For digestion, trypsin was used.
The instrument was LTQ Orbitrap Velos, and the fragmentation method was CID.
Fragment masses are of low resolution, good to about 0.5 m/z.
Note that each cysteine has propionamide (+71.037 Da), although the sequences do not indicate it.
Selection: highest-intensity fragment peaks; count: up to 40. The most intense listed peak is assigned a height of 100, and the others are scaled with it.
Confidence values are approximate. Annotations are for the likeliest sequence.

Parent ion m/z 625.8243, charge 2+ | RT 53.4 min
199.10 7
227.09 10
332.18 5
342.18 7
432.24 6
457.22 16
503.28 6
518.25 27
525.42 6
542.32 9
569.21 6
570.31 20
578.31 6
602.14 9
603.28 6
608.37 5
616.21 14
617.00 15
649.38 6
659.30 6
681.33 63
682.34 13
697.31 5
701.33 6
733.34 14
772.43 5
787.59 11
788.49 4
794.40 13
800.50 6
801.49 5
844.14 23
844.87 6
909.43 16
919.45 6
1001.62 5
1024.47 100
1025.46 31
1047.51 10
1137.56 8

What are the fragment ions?
y3 = 332.18, y4 = 518.25, y5 = 681.33, y6 = 794.40, y7 = 909.43, y8 = 1024.47, y9 = 1137.56, y9++ = 569.21, b2 = 227.09, b3 = 342.18, b4 = 457.22, b5 = 570.31, b6 = 733.34, b7 = 919.45, b8 = 1047.51, a2 = 199.10, a5 = 542.32, precursor-H2O++ = 617.00, y5 iso1 = 682.34, y8 iso1 = 1025.46

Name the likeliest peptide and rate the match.
- ILDDIYWQGK: near certain, 99%

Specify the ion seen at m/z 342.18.
The peak at m/z 342.18 comes from b3, that is, the first 3 residues (ILD), charge 1+.

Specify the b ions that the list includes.
b2, b3, b4, b5, b6, b7 and b8.

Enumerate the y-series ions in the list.
y3, y4, y5, y6, y7, y8 and y9.